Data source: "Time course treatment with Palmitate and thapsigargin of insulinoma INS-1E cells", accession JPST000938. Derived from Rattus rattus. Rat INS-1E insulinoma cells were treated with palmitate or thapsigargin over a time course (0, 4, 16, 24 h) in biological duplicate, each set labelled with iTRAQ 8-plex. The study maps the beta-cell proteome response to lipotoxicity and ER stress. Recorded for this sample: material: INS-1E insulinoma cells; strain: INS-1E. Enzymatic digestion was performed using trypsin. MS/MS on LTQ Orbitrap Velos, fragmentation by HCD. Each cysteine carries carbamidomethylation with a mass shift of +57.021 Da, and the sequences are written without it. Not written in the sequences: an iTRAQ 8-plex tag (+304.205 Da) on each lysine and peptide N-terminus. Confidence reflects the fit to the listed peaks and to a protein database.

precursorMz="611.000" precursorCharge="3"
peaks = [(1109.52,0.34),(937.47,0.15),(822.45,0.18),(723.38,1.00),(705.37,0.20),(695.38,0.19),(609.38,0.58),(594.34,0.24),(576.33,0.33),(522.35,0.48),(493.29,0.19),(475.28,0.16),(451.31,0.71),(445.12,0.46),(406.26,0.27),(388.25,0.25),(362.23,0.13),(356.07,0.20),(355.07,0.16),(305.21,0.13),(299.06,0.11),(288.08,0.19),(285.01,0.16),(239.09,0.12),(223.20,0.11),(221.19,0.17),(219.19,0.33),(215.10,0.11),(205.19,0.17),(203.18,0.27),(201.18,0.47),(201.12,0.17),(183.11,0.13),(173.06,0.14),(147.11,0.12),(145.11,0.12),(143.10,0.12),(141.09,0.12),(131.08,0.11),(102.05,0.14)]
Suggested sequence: TSTEVDGDLSAK (confidence 99%)
PTMs: only the fixed ones | Calculated mass: 1829.9832 Da | Bonds covered: 10 of 11 | Protein match: Unconventional myosin-IXb (Myo9b, Q63358) | Location: 1341-1352 | Observed mass: 1829.978 Da | Residues the ladder does not order: G7-D8
Peak labels:
102.05  imm. E
173.06  int DG
183.11  int LS-H2O
201.12  int LS
215.10  int VD
288.08  int DGD
305.21  cleaved tag
406.26  b1
451.31  y1
475.28  b2-H2O
493.29  b2
522.35  y2
576.33  b3-H2O
594.34  b3
609.38  y3
695.38  a4
705.37  b4-H2O
723.38  b4
822.45  b5
937.47  b6
1109.52  b8